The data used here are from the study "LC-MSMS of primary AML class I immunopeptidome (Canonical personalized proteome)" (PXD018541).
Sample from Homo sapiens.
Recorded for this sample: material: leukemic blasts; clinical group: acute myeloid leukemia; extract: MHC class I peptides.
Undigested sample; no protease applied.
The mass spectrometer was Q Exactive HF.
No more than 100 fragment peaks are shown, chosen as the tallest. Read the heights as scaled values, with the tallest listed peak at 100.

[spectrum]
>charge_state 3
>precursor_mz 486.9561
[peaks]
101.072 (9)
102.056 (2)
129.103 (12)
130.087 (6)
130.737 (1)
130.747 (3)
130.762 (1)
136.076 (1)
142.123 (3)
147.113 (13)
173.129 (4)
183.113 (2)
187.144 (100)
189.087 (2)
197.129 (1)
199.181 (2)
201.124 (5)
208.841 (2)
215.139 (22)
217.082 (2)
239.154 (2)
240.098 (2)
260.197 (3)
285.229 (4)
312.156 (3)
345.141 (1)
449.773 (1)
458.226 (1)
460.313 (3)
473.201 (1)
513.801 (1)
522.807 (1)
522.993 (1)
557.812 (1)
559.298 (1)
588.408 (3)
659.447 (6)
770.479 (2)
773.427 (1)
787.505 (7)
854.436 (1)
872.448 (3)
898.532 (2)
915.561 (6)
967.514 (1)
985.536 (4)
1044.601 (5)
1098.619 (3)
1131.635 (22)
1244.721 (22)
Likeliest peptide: TIISEQQAKSLLK (confidence 99%)
Modifications: none
Calculated mass: 1457.8453 Da
Precursor mass error: +0.8 ppm
Share of listed intensity explained: 87%
Neutral mass: 1457.846 Da
Order not shown by the fragments: T1-I2
Peak identities: y1 147.11; y2 260.20; y3^2+ 187.14; y4 460.31; y5 588.41; y6 659.45; y7 787.51; y8 915.56; y9 1044.60; y9^2+ 522.81; y10 1131.64; y11 1244.72; b2 215.14; y1-H2O 129.10; y1-NH3 130.09; y7-NH3 770.48; y8-NH3 898.53; y8-NH3^2+ 449.77; y9-H2O^2+ 513.80; y10-NH3^2+ 557.81; b2-H2O 197.13; internal-IS-CO 173.13; internal-IS-H2O 183.11; internal-SE-CO 189.09; internal-IS 201.12; internal-SE 217.08; internal-SEQ 345.14; internal-ISEQ 458.23; internal-SEQQ 473.20; Imm-Q 101.07; Imm-E 102.06